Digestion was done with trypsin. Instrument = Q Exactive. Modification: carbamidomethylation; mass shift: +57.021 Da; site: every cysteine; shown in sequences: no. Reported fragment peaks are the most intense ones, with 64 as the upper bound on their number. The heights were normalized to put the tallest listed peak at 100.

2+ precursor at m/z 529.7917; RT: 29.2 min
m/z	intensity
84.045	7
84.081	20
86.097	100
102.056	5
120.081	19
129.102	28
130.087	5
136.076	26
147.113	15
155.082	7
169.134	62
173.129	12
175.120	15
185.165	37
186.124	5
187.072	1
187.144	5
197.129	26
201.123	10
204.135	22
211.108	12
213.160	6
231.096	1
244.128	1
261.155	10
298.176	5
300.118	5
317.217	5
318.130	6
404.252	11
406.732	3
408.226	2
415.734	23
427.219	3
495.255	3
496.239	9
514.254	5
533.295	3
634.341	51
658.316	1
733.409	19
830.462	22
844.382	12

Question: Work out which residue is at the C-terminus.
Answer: Lysine, i.e. K.

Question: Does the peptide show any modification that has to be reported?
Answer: Yes, the following: acetylation on the N-terminus.

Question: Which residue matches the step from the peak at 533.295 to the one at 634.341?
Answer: The spacing of 101.046 matches threonine (T), whose residue mass is 101.048.

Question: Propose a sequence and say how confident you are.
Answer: [+42.0106]-SVPVTESIGK, 0.99

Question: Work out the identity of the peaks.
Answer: 86.10 is immonium L/I | 169.13 is int VP-CO | 634.34 is y6 | 129.10 is y1-H2O | 197.13 is int VP | 415.73 is y8++ | 830.46 is y8 | 204.14 is y2 | 84.08 is immonium K-NH3 | 733.41 is y7 | 147.11 is y1 | 211.11 is b2-H2O | 404.25 is y4 | 201.12 is a2 | 84.05 is immonium E-H2O | 318.13 is int TES | 102.06 is a1 | 130.09 is y1-NH3 | 298.18 is a3 | 514.25 is int PVTES | 186.12 is y2-H2O | 317.22 is y3 | 300.12 is int TES-H2O | 406.73 is y8-H2O++ | 533.30 is y5 | 427.22 is int PVTE | 231.10 is int TE